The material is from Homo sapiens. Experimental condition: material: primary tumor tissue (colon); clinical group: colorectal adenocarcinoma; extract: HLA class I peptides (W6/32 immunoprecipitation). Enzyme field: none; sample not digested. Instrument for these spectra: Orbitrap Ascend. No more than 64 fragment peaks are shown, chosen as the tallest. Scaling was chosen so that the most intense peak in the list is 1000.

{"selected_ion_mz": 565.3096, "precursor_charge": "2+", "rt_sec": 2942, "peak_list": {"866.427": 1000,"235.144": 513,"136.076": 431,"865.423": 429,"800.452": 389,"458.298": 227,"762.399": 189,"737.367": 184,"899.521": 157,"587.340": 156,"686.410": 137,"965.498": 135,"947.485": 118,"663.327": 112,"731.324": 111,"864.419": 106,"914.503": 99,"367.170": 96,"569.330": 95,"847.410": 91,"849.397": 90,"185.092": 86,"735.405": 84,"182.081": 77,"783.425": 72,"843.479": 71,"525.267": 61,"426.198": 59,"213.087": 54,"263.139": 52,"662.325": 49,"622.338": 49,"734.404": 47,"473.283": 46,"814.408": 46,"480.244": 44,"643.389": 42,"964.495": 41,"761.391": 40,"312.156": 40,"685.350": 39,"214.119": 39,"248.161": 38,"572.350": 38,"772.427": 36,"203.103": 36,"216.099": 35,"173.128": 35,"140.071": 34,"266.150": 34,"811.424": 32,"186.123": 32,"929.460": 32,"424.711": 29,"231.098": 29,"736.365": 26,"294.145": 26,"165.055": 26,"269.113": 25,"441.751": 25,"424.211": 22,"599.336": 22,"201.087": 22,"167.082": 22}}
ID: ETVNVEPLTK [99%]
Chemical formula: C49H84N12O18; Precursor mass error: +1.8 ppm; Intensity explained: 32%; Order not fixed by the main ion series: E1-T2, P7-L8, T9-K10
Fragment matches: 203.10 (a2); 213.09 (b2-H2O); 231.10 (b2); 248.16 (y2); 312.16 (b3-H2O); 426.20 (b4-H2O); 441.75 (y8-NH3^2); 458.30 (y4); 525.27 (b5-H2O); 569.33 (y5-H2O); 587.34 (y5); 686.41 (y6); 783.43 (y7-NH3); 800.45 (y7); 865.42 (b8-NH3); 899.52 (y8); 965.50 (b9-H2O)
Likely co-fragmented peptide: YVQDRVPSY (2+), giving 182.08 (y1); 263.14 (b2); 269.11 (y2); 662.33 (b5); 736.37 (y6); 761.39 (b6); 864.42 (y7)